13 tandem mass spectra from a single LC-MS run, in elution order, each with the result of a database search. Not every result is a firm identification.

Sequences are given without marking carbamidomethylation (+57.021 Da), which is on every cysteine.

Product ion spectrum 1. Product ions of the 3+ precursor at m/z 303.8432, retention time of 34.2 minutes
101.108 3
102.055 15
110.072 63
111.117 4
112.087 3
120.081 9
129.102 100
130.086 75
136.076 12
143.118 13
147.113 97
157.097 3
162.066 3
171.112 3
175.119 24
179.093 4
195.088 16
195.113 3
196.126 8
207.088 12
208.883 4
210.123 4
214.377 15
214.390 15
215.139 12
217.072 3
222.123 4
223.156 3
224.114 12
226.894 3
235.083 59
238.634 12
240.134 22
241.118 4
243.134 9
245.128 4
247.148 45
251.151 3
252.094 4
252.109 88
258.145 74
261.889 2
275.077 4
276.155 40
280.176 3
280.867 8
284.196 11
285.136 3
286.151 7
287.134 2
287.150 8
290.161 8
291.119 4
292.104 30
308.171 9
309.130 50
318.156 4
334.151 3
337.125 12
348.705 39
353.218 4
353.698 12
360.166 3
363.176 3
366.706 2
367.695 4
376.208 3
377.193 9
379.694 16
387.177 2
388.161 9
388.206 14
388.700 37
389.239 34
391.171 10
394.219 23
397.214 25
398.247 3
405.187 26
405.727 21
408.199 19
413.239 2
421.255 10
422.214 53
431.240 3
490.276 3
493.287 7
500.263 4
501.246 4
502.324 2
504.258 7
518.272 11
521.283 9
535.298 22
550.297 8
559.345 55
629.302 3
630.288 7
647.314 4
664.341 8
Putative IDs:
  VNHGIIEK	high
Intensity explained: 52%; Precursor neutral mass: 908.508 Da
Identified fragments: y1 = 147.113 | y2 = 276.155 | y3 = 389.239 | y4 = 502.324 | y5 = 559.345 | y5++ = 280.176 | y6++ = 348.705 | y7++ = 405.727 | b4 = 408.199 | b5 = 521.283 | y1-H2O = 129.102 | y1-NH3 = 130.086 | y2-H2O = 258.145 | y7-NH3++ = 397.214 | b3-NH3 = 334.151 | b4-NH3 = 391.171 | b5-NH3 = 504.258 | a5 = 493.287 | int GII = 284.196 | int HGI = 308.171 | int NHG = 309.130 | int GIIE = 413.239 | int HGII = 421.255 | int NHGI = 422.214 | Imm-K = 101.108 | Imm-E = 102.055 | Imm-H = 110.072

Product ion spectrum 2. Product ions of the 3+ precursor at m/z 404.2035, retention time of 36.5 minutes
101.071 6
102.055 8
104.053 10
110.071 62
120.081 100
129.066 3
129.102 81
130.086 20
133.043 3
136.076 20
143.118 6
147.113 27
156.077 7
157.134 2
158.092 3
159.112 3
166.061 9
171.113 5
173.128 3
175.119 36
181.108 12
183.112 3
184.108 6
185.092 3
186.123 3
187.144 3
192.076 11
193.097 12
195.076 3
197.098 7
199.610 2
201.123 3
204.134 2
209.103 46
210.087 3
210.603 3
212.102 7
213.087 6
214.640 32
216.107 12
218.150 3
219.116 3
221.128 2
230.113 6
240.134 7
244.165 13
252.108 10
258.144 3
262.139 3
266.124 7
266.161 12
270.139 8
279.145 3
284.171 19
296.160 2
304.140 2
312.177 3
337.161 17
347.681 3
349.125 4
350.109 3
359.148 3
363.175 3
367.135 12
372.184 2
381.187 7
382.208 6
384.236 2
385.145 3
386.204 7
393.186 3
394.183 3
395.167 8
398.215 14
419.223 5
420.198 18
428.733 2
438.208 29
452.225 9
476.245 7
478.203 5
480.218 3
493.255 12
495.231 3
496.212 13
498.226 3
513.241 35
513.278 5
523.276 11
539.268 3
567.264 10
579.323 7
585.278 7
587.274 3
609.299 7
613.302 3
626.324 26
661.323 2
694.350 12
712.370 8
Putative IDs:
  AHQTFLDNHK	high
Intensity explained: 59%; Precursor neutral mass: 1209.589 Da
Identified fragments: y1 = 147.113 | y2 = 284.171 | y3 = 398.215 | y3++ = 199.610 | y4 = 513.241 | y5 = 626.324 | b2 = 209.103 | b3 = 337.161 | b4 = 438.208 | b5 = 585.278 | y1-H2O = 129.102 | y1-NH3 = 130.086 | y2-H2O = 266.161 | y3-NH3 = 381.187 | y4-H2O = 495.231 | y4-NH3 = 496.212 | y5-NH3 = 609.299 | b4-H2O = 420.198 | b4-H2O++ = 210.603 | b5-H2O = 567.264 | a2 = 181.108 | int QT-H2O = 212.102 | int QT = 230.113 | int NH = 252.108 | int HQ = 266.124 | int DNH = 367.135 | int LDNH = 480.218 | Imm-Q = 101.071 | Imm-H = 110.071 | Imm-F = 120.081

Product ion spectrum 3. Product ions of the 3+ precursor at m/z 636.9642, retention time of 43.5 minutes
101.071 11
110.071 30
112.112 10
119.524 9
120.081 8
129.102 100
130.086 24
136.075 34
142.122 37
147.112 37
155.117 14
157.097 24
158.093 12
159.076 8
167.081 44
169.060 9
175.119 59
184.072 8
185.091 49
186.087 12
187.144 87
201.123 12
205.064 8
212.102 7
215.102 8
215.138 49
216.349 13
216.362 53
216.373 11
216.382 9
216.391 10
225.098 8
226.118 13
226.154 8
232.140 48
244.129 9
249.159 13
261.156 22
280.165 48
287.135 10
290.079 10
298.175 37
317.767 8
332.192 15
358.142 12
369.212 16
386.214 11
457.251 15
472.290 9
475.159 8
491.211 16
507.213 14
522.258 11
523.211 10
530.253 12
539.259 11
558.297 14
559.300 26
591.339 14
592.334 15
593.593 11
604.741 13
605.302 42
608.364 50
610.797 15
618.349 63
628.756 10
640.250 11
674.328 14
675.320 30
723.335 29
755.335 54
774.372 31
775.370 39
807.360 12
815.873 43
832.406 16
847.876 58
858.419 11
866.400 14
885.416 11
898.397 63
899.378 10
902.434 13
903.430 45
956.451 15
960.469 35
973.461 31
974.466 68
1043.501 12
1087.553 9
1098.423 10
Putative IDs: unknown
Precursor neutral mass: 1907.871 Da

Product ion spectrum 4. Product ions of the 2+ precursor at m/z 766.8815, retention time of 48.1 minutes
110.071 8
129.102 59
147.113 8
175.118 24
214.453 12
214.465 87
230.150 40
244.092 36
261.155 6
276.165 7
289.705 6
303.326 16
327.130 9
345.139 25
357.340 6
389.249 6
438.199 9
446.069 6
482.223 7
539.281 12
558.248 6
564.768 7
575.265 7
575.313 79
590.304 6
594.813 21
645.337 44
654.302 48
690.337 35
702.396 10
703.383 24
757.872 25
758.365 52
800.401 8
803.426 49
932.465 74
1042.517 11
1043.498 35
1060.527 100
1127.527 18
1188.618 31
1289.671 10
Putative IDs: not identified
Precursor neutral mass: 1531.748 Da

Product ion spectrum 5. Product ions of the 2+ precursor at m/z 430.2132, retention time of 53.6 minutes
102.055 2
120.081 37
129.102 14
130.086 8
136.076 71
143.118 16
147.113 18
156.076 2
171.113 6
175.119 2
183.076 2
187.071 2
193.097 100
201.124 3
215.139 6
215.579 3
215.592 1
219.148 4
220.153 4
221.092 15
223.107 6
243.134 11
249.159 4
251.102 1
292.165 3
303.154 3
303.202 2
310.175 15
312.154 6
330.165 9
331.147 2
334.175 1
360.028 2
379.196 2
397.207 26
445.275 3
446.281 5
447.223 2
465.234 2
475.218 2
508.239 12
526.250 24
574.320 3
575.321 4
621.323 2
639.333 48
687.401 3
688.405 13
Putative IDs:
  GYLESYK	fairly high
Intensity explained: 75%; Precursor neutral mass: 858.412 Da
Identified fragments: y1 = 147.113 | y2 = 310.175 | y3 = 397.207 | y4 = 526.250 | y5 = 639.333 | b2 = 221.092 | b3 = 334.175 | y1-H2O = 129.102 | y1-NH3 = 130.086 | y2-H2O = 292.165 | y3-H2O = 379.196 | y4-H2O = 508.239 | y5-H2O = 621.323 | a2 = 193.097 | int LE-CO = 215.139 | int SY-CO = 223.107 | int LE = 243.134 | int SY = 251.102 | int LES-H2O = 312.154 | int LES = 330.165 | Imm-E = 102.055 | Imm-Y = 136.076

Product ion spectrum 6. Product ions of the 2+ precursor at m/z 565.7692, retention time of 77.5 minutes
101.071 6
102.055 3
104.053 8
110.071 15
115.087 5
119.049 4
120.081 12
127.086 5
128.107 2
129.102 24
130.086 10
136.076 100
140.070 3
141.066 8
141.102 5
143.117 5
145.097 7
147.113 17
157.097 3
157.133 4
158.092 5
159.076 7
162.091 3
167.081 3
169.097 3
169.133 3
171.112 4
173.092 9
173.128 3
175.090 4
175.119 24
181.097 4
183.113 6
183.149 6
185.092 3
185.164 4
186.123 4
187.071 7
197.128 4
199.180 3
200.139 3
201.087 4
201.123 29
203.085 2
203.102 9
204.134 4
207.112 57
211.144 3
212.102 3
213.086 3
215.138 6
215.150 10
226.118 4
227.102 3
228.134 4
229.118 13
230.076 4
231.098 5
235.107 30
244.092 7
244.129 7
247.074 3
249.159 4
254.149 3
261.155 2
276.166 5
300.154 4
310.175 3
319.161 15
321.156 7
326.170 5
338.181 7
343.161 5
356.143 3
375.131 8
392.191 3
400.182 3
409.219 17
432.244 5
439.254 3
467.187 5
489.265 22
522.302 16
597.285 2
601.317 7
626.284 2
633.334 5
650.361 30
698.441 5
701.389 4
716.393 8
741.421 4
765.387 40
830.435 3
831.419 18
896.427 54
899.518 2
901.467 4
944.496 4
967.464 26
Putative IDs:
  YAMDQIAYR	high
Intensity explained: 49%; Precursor neutral mass: 1129.524 Da
Identified fragments: y1 = 175.119 | y2 = 338.181 | y3 = 409.219 | y4 = 522.302 | y5 = 650.361 | y6 = 765.387 | y7 = 896.427 | y8 = 967.464 | b2 = 235.107 | y1-NH3 = 158.092 | y2-NH3 = 321.156 | y3-NH3 = 392.191 | y5-NH3 = 633.334 | a2 = 207.112 | int AM-CO = 175.090 | int AM = 203.085 | int DQ = 244.092 | int MD = 247.074 | int MDQ = 375.131 | Imm-Q = 101.071 | Imm-M = 104.053 | Imm-Y = 136.076

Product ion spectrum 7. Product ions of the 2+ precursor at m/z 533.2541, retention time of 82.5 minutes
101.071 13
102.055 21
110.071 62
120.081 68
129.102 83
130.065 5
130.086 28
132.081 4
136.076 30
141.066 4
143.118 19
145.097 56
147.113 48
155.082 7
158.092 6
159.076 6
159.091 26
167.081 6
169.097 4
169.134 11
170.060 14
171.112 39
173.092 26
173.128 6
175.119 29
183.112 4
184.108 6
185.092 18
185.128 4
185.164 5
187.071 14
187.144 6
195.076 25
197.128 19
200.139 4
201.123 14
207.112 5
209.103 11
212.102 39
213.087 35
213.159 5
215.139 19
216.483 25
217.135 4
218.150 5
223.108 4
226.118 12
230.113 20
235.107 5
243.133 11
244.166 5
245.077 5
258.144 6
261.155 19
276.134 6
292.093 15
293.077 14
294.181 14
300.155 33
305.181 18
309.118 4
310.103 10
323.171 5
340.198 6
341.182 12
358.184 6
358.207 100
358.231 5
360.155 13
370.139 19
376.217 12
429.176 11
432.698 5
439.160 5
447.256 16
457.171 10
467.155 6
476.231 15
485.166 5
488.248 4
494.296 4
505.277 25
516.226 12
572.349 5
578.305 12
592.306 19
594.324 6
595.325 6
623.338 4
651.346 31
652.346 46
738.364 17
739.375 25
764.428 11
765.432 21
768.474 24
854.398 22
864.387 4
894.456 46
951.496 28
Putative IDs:
  NPDFSFPNK	high
Intensity explained: 34%; Precursor neutral mass: 1064.494 Da
Identified fragments: y1 = 147.113 | y2 = 261.155 | y3 = 358.207 | y4 = 505.277 | y5 = 592.306 | y6 = 739.375 | y7 = 854.398 | y8++ = 476.231 | b2 = 212.102 | y1-H2O = 129.102 | y1-NH3 = 130.086 | y3-H2O = 340.198 | y3-NH3 = 341.182 | y4-NH3 = 488.248 | b2-NH3 = 195.076 | b3-H2O = 309.118 | b3-NH3 = 310.103 | b4-NH3 = 457.171 | a2 = 184.108 | int PDF = 360.155 | Imm-F = 120.081

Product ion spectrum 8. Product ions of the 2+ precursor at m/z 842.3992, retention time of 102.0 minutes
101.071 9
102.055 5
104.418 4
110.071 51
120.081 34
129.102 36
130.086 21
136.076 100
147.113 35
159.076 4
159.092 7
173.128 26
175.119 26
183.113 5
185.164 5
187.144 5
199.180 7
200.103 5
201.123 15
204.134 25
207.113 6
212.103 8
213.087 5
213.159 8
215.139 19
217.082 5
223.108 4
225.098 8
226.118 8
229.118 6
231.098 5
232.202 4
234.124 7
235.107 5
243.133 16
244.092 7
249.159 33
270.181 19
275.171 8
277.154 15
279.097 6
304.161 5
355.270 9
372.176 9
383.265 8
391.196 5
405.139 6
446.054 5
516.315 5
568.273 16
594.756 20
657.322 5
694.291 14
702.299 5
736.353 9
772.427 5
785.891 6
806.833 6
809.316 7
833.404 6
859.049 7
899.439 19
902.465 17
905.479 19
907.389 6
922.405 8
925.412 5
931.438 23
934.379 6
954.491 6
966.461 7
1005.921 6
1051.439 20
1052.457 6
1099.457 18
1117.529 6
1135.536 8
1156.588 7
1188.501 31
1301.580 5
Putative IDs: no reliable match
Precursor neutral mass: 1682.784 Da

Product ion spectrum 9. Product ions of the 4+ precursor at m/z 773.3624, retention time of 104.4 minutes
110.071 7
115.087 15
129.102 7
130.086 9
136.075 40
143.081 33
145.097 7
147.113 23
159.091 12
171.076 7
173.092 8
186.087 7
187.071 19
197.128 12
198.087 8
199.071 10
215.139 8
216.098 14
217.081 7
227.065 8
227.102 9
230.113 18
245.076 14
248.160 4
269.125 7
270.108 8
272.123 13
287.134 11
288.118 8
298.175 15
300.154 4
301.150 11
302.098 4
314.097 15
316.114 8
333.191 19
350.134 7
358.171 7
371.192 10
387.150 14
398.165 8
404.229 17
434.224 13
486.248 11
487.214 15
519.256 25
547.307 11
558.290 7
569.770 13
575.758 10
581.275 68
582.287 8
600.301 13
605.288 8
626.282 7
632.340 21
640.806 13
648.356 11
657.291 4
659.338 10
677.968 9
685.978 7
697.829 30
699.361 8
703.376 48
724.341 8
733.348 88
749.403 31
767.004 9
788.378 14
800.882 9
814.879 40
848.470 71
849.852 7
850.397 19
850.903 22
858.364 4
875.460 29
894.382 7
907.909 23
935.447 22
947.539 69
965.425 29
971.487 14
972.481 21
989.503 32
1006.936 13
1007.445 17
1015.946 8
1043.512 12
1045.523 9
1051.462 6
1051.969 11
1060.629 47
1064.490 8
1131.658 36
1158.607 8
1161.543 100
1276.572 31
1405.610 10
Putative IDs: no peptide assigned
Precursor neutral mass: 3089.420 Da
A peptide near this m/z would explain some peaks: GETQAIVVTTLGTEK, charge 2, m/z 773.92; its peaks: y1 = 147.113 | b2 = 187.071 | b3 = 288.118 | y4 = 434.224 | b5 = 487.214 | y5 = 547.307 | b6 = 600.301 | y6 = 648.356 | y7 = 749.403 | y8 = 848.470 | y9 = 947.539 | y10 = 1060.629 | y11 = 1131.658

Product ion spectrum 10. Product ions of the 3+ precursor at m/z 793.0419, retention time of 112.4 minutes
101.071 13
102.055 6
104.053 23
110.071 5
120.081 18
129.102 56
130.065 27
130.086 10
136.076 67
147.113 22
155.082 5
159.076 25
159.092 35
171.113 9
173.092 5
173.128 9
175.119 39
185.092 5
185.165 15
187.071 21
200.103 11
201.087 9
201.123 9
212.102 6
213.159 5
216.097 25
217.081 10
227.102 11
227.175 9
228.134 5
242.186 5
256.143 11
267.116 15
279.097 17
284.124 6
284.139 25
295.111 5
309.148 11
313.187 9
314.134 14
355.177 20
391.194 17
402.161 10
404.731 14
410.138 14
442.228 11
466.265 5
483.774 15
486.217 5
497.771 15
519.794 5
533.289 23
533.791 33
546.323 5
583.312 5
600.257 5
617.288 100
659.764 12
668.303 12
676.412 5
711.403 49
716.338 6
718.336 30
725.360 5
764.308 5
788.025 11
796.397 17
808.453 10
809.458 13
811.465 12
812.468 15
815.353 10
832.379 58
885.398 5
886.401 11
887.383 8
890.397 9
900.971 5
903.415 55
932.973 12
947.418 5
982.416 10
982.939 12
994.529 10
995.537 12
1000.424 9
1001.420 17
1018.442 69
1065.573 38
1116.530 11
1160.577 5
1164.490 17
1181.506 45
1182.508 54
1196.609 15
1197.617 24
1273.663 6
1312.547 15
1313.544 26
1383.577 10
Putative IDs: no reliable match
Precursor neutral mass: 2376.104 Da

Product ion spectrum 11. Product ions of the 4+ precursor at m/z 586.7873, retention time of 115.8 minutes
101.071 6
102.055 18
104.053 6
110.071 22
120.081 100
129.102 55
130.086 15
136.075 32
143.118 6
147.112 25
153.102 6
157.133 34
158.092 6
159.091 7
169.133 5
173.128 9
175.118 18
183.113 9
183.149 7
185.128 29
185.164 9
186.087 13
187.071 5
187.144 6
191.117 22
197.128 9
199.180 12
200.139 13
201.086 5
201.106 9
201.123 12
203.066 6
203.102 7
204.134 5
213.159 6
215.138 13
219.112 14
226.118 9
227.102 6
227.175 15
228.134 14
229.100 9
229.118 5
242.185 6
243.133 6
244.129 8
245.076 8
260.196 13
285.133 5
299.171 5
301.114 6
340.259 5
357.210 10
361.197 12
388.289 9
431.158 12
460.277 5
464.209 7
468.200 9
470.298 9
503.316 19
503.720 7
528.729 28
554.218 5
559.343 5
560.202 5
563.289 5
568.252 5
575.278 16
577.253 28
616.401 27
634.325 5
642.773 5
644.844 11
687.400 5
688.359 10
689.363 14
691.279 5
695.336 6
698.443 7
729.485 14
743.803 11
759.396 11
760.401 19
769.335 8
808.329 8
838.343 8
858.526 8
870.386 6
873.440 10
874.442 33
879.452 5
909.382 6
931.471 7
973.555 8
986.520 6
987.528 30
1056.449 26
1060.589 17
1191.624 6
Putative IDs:
  FAFHHETGEPMSEELLDKVK	medium
  FAFHHETGEPMSNELLDKIK picked at isotope +1	very low
Precursor neutral mass: 2343.120 Da
Identified fragments for the first candidate: y1 = 147.112 | y8 = 973.555 | y9 = 1060.589 | y10 = 1191.624 | y11++ = 644.844 | b2 = 219.112 | b6 = 769.335 | b7 = 870.386 | b8++ = 464.209 | b9 = 1056.449 | b9++ = 528.729 | b10++ = 577.253 | b11++ = 642.773 | y1-H2O = 129.102 | y1-NH3 = 130.086 | y6-NH3 = 698.443 | b10-H2O++ = 568.252 | a2 = 191.117 | int LDK = 357.210 | int LLDK = 470.298 | Imm-E = 102.055 | Imm-M = 104.053 | Imm-H = 110.071 | Imm-F = 120.081

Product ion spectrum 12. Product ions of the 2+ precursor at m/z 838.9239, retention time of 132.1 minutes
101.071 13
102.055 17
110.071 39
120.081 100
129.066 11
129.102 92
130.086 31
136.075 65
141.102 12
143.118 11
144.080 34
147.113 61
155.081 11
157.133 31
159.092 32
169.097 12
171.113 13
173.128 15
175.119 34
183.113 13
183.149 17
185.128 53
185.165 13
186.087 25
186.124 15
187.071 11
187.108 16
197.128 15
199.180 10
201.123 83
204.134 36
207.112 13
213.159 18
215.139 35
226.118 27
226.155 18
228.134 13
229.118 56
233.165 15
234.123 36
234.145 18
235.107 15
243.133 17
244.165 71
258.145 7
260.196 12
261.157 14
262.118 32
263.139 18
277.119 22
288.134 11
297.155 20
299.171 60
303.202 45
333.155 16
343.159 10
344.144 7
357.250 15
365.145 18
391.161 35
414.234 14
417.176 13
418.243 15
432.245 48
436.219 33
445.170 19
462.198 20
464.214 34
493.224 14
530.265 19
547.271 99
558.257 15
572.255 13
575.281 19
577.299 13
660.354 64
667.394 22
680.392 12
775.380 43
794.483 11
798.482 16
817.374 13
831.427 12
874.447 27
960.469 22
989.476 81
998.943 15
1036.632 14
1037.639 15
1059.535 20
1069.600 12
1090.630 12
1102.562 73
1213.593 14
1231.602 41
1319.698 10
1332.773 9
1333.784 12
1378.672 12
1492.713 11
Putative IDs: unknown
Precursor neutral mass: 1675.833 Da

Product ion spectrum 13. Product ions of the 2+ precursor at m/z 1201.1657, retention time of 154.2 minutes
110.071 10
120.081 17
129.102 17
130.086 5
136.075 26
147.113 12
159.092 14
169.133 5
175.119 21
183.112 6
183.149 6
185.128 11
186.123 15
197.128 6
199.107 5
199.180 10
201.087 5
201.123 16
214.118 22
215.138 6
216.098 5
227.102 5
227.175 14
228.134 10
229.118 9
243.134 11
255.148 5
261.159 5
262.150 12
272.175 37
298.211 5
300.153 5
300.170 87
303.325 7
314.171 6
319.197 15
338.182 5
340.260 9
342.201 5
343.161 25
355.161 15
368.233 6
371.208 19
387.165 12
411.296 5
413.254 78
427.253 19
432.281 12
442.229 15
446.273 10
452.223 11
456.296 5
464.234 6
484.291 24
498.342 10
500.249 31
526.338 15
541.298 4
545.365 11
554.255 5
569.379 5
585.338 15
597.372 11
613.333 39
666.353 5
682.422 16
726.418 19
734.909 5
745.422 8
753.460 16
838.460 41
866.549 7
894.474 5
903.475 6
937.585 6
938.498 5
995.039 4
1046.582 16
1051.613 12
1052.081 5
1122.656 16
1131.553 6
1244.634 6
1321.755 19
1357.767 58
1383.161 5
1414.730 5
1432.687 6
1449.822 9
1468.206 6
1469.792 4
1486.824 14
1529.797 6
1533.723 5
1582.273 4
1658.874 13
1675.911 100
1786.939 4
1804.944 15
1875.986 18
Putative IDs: unknown
Precursor neutral mass: 2400.317 Da

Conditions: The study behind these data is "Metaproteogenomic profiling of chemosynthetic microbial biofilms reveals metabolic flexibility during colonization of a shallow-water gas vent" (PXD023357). Sample details: organism: microbial mat metagenome (Epsilon- and Gammaproteobacteria); material: filamentous microbial biofilm; setting: shallow-water marine gas vent, about 3 m depth; extract: total protein, Laemmli buffer and urea, in-gel trypsin digest; method: label-free nanoLC-MS/MS, C18, Q Exactive HF, data-dependent acquisition. Enzyme used for proteolysis: trypsin.